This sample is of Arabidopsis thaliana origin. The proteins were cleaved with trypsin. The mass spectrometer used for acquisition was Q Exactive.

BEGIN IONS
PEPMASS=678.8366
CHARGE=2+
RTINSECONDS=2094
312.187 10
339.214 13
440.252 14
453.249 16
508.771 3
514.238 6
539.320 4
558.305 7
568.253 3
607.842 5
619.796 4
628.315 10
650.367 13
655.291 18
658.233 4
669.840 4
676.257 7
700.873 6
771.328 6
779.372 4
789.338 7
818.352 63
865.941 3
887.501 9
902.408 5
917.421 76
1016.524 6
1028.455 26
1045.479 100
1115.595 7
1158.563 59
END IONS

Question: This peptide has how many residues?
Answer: Residue count: 11.

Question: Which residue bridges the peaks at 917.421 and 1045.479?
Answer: Spacing 128.058 -> glutamine (Q), residue mass 128.059.

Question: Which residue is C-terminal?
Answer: Arginine, written R.

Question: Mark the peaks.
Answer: b4+ = 440.252, y8-H2O++ = 514.238, b5+ = 539.320, y4+ = 568.253, y10-NH3++ = 619.796, y10++ = 628.315, y5+ = 655.291, y6+ = 818.352, y7+ = 917.421, y8-NH3+ = 1028.455, y8+ = 1045.479, y9+ = 1158.563

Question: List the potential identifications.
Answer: TPIQVYSDFMR [confident, 99%]

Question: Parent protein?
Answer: Beta-amylase 3, chloroplastic (BAM3, O23553), residues 223 to 233; the same sequence is also encoded elsewhere (other genes: 1).

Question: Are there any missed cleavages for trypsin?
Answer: No site was missed.

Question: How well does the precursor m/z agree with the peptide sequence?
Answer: Referenced to the computed m/z of 678.8345, the error is +3.1 ppm.